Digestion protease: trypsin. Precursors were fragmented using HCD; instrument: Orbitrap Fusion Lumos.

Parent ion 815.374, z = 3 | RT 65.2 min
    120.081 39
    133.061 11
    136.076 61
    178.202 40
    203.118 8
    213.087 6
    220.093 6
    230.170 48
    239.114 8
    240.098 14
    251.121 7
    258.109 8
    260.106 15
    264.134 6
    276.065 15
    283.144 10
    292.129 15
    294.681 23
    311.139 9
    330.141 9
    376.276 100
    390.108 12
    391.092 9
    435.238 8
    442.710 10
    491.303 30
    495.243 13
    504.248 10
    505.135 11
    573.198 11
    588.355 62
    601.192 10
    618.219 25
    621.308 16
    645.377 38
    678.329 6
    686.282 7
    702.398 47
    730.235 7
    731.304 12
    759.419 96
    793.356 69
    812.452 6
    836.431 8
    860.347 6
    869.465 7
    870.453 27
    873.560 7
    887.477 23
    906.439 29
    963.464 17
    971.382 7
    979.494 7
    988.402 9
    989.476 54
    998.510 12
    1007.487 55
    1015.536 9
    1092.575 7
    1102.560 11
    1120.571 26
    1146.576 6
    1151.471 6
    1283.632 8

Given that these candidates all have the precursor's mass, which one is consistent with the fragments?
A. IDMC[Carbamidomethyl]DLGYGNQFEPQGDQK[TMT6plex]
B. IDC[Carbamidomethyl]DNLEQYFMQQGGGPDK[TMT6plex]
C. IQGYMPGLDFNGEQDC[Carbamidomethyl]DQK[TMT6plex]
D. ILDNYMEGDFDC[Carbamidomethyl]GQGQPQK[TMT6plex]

Choice B, IDC[Carbamidomethyl]DNLEQYFMQQGGGPDK[TMT6plex].

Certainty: 99%
Annotated peaks:
mz,ion
376.28,y1+
491.30,y2+
588.36,y3+
294.68,y3++
645.38,y4+
702.40,y5+
759.42,y6+
887.48,y7+
1015.54,y8+
1146.58,y9+
618.22,b5+
731.30,b6+
860.35,b7+
988.40,b8+
1151.47,b9+
869.47,y7-H2O+
870.45,y7-NH3+
435.24,y7-H2O++
998.51,y8-NH3+
601.19,b5-NH3+
971.38,b8-NH3+
213.09,int(PD)
240.10,int(EQ-H2O)
258.11,int(EQ)
260.11,int(MQ)
264.13,int(QY-CO)
276.07,int(DC[Carbamidomethyl])
283.14,int(YF-CO)
292.13,int(QY)
311.14,int(YF)
390.11,int(C[Carbamidomethyl]DN)
391.09,int(DC[Carbamidomethyl]D)
505.14,int(DC[Carbamidomethyl]DN)
120.08,immonium F
136.08,immonium Y
230.17,whole tag